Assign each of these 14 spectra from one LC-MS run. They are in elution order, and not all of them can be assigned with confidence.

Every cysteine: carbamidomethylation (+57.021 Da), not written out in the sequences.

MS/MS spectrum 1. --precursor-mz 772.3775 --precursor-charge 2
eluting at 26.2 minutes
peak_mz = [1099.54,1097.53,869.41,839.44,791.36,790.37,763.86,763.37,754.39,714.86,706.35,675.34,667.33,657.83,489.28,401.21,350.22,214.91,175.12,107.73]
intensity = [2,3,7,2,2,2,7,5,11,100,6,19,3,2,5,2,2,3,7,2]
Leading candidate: DPNTGRLN[+0.9840]GESNLR 90%
Calculated mass: 1542.7386 Da
Taxon: Homo sapiens
Marked peaks: y1 (175.12), y4 (489.28), y6 (675.34), y13-NH3²⁺ (706.35), y13²⁺ (714.86), b7 (754.39), parent-H2O²⁺ (763.37), parent-NH3²⁺ (763.86), y7 (790.37), b8 (869.41)

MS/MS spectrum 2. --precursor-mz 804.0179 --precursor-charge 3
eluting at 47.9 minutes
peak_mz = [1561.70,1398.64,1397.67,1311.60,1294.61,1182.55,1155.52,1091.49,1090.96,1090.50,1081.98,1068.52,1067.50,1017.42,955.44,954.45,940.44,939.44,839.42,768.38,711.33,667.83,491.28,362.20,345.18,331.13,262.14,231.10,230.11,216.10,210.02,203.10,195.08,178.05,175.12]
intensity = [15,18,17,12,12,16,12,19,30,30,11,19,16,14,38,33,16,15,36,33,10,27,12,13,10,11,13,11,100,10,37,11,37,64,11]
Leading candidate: TQFN[+0.9840]NNEYSQ[+0.9840]DLDAYNTKDK 40% or TQFNN[+0.9840]NEYSQ[+0.9840]DLDAYNTKDK 30% or TQFNNN[+0.9840]EYSQ[+0.9840]DLDAYNTKDK 25%
Taxon: Homo sapiens
Marked peaks (best match): NT internal (216.10), b2 (230.11), y2 (262.14), TKD internal (345.18), y4 (491.28), y6 (768.38), y7 (839.42), y8 (954.45), y8 13C (955.44), y17²⁺ (1017.42), y18²⁺ (1090.96), y10 (1182.55), y11 (1311.60), y12 (1398.64), y13 (1561.70)

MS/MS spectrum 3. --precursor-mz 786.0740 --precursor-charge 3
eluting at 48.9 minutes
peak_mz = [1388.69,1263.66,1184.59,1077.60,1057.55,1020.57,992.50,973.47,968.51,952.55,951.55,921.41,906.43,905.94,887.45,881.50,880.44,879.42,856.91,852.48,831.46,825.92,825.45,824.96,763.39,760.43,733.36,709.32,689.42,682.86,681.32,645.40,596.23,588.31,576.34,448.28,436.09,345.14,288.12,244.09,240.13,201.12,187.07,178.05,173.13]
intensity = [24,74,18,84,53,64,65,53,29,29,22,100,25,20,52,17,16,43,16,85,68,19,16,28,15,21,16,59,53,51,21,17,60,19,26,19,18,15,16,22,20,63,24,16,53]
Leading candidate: AEEEHLGILGPQ[+0.9840]LHADVGDKVK 85%
Calculated mass: 2355.2070 Da
Taxon: Homo sapiens
Marked peaks: b5 (596.23), y6 (645.40), a6 (681.32), y13²⁺ (682.86), b6 (709.32), y7 (760.43), b14²⁺ (763.39), y8 (831.46), b8 (879.42), b17²⁺ (905.94), y9 (968.51), b9 (992.50), b13 (1388.69)

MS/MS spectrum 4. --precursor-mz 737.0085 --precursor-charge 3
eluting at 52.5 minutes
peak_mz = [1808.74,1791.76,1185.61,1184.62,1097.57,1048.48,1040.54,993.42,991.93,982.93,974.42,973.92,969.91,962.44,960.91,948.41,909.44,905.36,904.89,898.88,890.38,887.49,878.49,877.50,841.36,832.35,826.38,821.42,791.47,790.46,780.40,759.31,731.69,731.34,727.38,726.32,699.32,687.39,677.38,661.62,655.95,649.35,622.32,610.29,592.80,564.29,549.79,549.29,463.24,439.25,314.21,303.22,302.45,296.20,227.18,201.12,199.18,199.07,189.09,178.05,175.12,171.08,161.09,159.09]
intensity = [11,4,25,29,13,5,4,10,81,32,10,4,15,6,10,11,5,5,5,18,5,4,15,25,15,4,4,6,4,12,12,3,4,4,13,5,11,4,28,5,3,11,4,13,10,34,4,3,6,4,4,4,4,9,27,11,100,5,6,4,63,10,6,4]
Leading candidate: LISVDTEHSNIYLQNGPDR + a calcium ion in place of two protons (+37.947 Da) (site open) 40%
Marked peaks: y1 (175.12), a2 (199.18), IS internal (201.12), b2 (227.18), b3-H2O (296.20), b3 (314.21), y17³⁺ (661.62), y12²⁺ (726.32), parent-NH3³⁺ (731.34), y14-H2O²⁺ (832.35), y14²⁺ (841.36), y15-NH3²⁺ (890.38), y15²⁺ (898.88), y16²⁺ (948.41), y17-H2O²⁺ (982.93), y17²⁺ (991.93), y18²⁺ (1048.48)

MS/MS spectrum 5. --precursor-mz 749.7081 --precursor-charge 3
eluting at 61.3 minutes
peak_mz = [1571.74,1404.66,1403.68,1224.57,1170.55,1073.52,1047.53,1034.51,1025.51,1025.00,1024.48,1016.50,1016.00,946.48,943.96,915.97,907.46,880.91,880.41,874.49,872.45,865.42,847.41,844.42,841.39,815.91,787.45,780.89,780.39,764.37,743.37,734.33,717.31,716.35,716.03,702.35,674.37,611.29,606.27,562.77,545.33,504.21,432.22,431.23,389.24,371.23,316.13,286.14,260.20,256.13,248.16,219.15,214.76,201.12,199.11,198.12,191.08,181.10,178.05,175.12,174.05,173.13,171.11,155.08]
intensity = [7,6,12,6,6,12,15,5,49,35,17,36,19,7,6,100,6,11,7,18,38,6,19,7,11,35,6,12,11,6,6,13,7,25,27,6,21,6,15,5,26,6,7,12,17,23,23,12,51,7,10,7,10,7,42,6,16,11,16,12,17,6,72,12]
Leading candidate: unknown

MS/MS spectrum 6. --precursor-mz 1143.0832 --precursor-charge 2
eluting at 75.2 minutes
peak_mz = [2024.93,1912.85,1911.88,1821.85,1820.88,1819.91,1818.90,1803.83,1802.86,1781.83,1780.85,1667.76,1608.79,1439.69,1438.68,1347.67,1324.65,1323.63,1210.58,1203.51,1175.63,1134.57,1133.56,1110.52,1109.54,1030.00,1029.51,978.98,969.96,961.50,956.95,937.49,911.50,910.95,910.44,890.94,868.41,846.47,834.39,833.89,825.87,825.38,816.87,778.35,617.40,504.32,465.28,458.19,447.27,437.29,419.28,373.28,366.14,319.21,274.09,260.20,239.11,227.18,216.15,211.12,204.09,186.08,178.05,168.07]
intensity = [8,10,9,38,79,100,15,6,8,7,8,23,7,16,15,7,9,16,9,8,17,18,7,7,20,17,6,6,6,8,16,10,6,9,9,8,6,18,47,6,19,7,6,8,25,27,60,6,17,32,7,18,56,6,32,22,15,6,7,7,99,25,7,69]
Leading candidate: IITHPNFNGN[+0.9840]TLDNDIMLIK with an M+1 precursor 90%
Calculated mass: 2283.1569 Da
Taxon: Sus scrofa
Marked peaks: TH-CO internal (211.12), b2 (227.18), TH internal (239.11), y2 (260.20), y3 (373.28), a4 (437.29), b4-H2O (447.27), LDND internal (458.19), b4 (465.28), y4 (504.32), y5 (617.40), b15-H2O²⁺ (825.38), b15-NH3²⁺ (825.87), b15²⁺ (834.39), y7 (846.47), b16²⁺ (890.94), y16²⁺ (910.44), b8 (937.49), y8 (961.50), y17-H2O²⁺ (969.96), y17²⁺ (978.98), y18²⁺ (1029.51), y18²⁺ 13C (1030.00), b10 (1109.54), parent-H2O²⁺ (1133.56), y10 (1175.63), b11 (1210.58), y12 (1347.67), b13 (1438.68), b13 13C (1439.69), y14 (1608.79), b15 (1667.76), b16 (1780.85), y16-NH3 (1802.86), y16 (1819.91), b17 (1911.88)

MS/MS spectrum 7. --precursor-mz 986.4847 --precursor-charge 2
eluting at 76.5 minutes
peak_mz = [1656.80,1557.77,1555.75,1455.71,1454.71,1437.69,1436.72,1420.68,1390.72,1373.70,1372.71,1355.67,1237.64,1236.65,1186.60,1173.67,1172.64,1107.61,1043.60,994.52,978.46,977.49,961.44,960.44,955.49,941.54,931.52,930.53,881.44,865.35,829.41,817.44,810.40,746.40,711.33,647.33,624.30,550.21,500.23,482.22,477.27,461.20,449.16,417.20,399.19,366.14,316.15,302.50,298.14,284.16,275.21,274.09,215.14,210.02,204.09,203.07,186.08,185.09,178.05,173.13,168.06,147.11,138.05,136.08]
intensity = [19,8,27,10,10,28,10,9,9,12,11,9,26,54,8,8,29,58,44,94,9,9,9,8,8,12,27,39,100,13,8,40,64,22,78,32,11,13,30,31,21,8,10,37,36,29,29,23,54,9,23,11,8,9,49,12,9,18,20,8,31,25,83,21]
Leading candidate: DSITTW[+31.9898]EILAVSM[+15.9949]SDKK 90%
Calculated mass: 1970.9507 Da
Taxon: Homo sapiens
Marked peaks: y1 (147.11), b2 (203.07), IT internal (215.14), y2 (275.21), b3-H2O (298.14), b3 (316.15), b4-H2O (399.19), b4 (417.20), TW[+31.9898]E internal (449.16), W[+31.9898]EI internal (461.20), y4 (477.27), b5-H2O (500.23), TTW[+31.9898]E internal (550.21), y5 (624.30), y6-CH4SO (647.33), y6 (711.33), y7 (810.40), y8-CH4SO (817.44), b7 (865.35), y8 (881.44), b8-H2O (960.44), b8-H2O 13C (961.44), parent-H2O²⁺ (977.49), b8 (978.46), y9 (994.52), y10-CH4SO (1043.60), y10 (1107.61), y11 (1236.65), y12-CH4SO (1390.72), y12-H2O (1436.72), y12-NH3 (1437.69), y12 (1454.71), y12 13C (1455.71), y13 (1555.75), y14 (1656.80)

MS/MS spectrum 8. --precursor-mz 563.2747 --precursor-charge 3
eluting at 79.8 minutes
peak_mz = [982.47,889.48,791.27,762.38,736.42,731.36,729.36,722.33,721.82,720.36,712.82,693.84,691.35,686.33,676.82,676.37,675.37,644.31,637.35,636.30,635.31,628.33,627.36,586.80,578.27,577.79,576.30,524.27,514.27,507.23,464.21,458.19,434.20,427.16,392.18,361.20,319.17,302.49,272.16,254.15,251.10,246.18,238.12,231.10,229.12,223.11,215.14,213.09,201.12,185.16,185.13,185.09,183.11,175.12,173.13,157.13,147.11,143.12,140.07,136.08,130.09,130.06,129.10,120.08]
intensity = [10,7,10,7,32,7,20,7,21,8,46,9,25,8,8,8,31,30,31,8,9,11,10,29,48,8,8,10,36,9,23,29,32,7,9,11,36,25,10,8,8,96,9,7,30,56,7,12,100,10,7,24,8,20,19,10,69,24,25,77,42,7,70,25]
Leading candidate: ETAVDGELVVLYDVK + a calcium ion in place of two protons (+37.947 Da) (site open) 90%
Taxon: Homo sapiens
Marked peaks: y1-H2O (129.10), y1-NH3 (130.09), Y immonium (136.08), y1 (147.11), b2-H2O (213.09), b2 (231.10), y2 (246.18), TAV-H2O internal (254.15), TAV internal (272.16), y3 (361.20), LYD internal (392.18), y4 (524.27), y10-H2O²⁺ (577.79), y10-NH3²⁺ (578.27), y10²⁺ (586.80), y11-H2O²⁺ (635.31), y5 (637.35), y11²⁺ (644.31), y12²⁺ (693.84), y13-H2O²⁺ (720.36), y13²⁺ (729.36), y6 (736.42)

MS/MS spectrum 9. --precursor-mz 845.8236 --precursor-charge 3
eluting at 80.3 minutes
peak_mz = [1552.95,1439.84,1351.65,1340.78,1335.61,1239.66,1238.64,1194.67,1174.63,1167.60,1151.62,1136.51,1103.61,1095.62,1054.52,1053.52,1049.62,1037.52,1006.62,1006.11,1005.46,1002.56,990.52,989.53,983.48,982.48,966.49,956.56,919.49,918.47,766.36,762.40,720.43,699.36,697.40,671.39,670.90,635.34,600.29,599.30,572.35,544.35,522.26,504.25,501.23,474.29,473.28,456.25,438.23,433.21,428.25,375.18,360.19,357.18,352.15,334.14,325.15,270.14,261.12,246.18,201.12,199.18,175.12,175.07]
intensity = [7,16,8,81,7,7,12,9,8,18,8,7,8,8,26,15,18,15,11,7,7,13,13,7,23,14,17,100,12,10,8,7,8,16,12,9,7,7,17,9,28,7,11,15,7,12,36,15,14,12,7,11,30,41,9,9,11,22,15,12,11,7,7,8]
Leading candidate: unknown

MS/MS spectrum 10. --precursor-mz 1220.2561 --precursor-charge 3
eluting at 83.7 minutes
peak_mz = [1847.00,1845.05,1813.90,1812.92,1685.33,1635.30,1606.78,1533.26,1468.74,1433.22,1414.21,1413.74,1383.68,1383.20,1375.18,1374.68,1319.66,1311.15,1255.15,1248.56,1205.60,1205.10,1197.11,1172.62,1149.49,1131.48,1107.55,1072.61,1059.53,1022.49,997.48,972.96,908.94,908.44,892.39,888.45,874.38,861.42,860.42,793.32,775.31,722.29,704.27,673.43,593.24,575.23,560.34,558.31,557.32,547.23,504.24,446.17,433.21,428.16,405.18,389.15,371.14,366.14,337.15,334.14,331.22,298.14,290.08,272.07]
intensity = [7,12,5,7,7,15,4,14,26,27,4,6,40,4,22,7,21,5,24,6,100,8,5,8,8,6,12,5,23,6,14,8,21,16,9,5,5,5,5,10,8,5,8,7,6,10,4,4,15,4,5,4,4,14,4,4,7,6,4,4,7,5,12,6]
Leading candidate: ECVGFEAVQEVPVGLVQ[+0.9840]PASATLYDYYNPERR with an M+1 precursor 90%
Calculated mass: 3656.7457 Da
Marked peaks: b2-H2O (272.07), b2 (290.08), Q[+0.9840]PA internal (298.14), y2 (331.22), GFE internal (334.14), b3-H2O (371.14), b3 (389.15), GFEA internal (405.18), b4-H2O (428.16), VGFE internal (433.21), b4 (446.17), y4 (557.32), b5-H2O (575.23), b5 (593.24), b6-H2O (704.27), b6 (722.29), b7-H2O (775.31), b7 (793.32), b8-H2O (874.38), b8 (892.39), y15²⁺ (908.44), y15²⁺ 13C (908.94), y16²⁺ (972.96), y7 (997.48), y17²⁺ (1022.49), y19²⁺ (1107.55), b10-H2O (1131.48), b10 (1149.49), y21²⁺ (1205.60), b11 (1248.56), y22²⁺ (1255.15), y23-NH3²⁺ (1311.15), y23²⁺ (1319.66), y24-H2O²⁺ (1374.68), y24-NH3²⁺ (1375.18), y24²⁺ (1383.68), y25²⁺ (1433.22), y26²⁺ (1468.74), y27²⁺ (1533.26), y28²⁺ (1606.78), y29²⁺ (1635.30)

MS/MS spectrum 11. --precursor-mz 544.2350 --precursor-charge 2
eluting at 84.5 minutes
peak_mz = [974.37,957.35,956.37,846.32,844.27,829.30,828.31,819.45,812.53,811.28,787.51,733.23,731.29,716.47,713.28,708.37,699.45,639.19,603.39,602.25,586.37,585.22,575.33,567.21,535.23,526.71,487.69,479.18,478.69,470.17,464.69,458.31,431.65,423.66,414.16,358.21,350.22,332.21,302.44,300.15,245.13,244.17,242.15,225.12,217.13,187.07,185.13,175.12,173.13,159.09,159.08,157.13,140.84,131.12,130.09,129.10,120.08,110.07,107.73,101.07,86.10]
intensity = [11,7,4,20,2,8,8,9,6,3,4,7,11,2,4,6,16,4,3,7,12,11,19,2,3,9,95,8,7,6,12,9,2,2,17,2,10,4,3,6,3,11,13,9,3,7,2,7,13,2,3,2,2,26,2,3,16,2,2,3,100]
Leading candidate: LQDEDLGFL with a calcium ion in place of two protons (+37.947 Da); the site is not settled 90%
Taxon: Homo sapiens
Marked peaks: L/I immonium (86.10), Q immonium (101.07), F immonium (120.08), b2-NH3 (225.12), b2 (242.15), parent-H2O²⁺ (535.23), y5 (602.25), b5 (639.19), y6-H2O (713.28), y6 (731.29), y7-H2O (828.31), y7 (846.32), b8 (956.37), y8-NH3 (957.35), y8 (974.37)

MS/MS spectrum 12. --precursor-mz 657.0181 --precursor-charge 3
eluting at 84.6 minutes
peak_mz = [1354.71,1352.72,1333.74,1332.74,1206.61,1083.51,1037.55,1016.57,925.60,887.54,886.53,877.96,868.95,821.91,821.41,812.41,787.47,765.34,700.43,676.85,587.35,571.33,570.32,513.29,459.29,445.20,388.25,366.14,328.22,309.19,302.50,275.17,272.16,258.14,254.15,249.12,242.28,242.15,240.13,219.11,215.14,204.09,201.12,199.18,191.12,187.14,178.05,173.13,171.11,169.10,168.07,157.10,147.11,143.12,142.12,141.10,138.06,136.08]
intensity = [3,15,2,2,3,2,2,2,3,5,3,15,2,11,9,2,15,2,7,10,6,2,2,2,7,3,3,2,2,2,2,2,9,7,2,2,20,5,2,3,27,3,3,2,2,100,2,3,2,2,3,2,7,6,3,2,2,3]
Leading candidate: TILGTMPAFEVSLQALQK + a sodium ion in place of a proton (+21.982 Da) (site open) 90%
Taxon: Homo sapiens
Marked peaks: PA-CO internal (141.10), LG-CO internal (143.12), y1 (147.11), PA internal (169.10), LG internal (171.11), SL-CO internal (173.13), a2 (187.14), AF-CO internal (191.12), SL internal (201.12), b2 (215.14), AF internal (219.11), LQ internal (242.15), LGT-H2O internal (254.15), y2-NH3 (258.14), LGT internal (272.16), y2 (275.17), b3 (328.22), y3 (388.25), y4 (459.29), y5-NH3 (570.32), y5 (587.35), y12²⁺ (676.85), y6 (700.43), y7 (787.47), y15-H2O²⁺ (812.41), y15²⁺ (821.41), y15²⁺ 13C (821.91), y16-H2O²⁺ (868.95), y16²⁺ (877.96), y8 (886.53), y9 (1037.55), b10 (1083.51), y12 (1352.72)

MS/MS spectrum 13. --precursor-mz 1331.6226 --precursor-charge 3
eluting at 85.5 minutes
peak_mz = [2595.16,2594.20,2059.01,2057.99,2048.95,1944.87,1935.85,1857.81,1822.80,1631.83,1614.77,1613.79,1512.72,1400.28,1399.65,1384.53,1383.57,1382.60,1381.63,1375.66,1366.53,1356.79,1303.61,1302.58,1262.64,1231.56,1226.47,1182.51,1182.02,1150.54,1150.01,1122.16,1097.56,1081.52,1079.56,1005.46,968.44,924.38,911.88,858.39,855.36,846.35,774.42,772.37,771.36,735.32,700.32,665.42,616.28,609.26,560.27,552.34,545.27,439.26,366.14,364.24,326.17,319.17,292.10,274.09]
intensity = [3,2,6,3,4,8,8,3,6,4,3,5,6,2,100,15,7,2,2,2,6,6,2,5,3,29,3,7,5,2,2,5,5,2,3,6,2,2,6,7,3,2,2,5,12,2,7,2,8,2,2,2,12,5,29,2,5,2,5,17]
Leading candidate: LHDNQ[+0.9840]N[+0.9840]GWSGDSAPVELILSDETLPAPEFSPEPESGR 50% or LHDN[+0.9840]QN[+0.9840]GWSGDSAPVELILSDETLPAPEFSPEPESGR 40%
Taxon: Homo sapiens
Marked peaks (best match): y3 (319.17), PVE internal (326.17), PVEL internal (439.26), y5 (545.27), PVELI internal (552.34), b5 (609.26), y11²⁺ (616.28), PVELIL internal (665.42), y13²⁺ (700.32), y7 (771.36), b16-H2O²⁺ (846.35), b16²⁺ (855.36), y8 (858.39), b17²⁺ (911.88), b18²⁺ (968.44), y9 (1005.46), b22-NH3²⁺ (1182.02), b11 (1226.47), y11 (1231.56), y12 (1302.58), b13-H2O (1366.53), y26-NH3²⁺ (1375.66), b26²⁺ (1381.63), y13-NH3 (1382.60), b13 (1384.53), y13 (1399.65), y14 (1512.72), y15 (1613.79), b17 (1822.80), y17 (1857.81), b18 (1935.85), y18 (1944.87), b19 (2048.95), y19 (2057.99), y19 13C (2059.01), b24 (2594.20)

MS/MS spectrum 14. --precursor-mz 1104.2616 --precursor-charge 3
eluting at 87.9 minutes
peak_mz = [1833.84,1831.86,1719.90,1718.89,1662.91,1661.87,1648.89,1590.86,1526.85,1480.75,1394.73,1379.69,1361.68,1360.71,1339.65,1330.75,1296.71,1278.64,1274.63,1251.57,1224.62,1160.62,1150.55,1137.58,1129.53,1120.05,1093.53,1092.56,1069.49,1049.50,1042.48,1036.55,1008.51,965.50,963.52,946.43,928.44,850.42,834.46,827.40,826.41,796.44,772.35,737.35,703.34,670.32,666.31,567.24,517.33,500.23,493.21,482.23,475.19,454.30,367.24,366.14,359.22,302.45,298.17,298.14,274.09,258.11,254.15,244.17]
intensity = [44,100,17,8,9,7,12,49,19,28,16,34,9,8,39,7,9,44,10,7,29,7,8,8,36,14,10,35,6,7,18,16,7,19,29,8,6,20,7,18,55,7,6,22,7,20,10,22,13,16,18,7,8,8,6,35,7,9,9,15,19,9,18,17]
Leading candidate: VLKDQVNTFDNIFIAPVGISTAMGM[+15.9949]ISLGLK with an M+2 precursor 80% or VLKDQVNTFDNIFIAPVGISTAM[+15.9949]GMISLGLK with an M+2 precursor 10%
Taxon: Homo sapiens
Marked peaks (best match): y5 (517.33), y8 (834.46), y9 (965.50), y10 (1036.55), y11 (1137.58), b10 (1160.62), y12 (1224.62), b11 (1274.63), y14 (1394.73), y16-CH4SO (1526.85), y16 (1590.86), y17 (1661.87), b15 (1718.89), b15 13C (1719.90)

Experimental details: Sampled organism(s): Homo sapiens. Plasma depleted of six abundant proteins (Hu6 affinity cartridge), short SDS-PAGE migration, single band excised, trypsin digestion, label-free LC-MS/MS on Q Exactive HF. Recorded for this sample: material: depleted plasma; treatment: adalimumab; clinical group: axial spondyloarthritis, responder. Protease used: trypsin. The instrument was Q Exactive HF.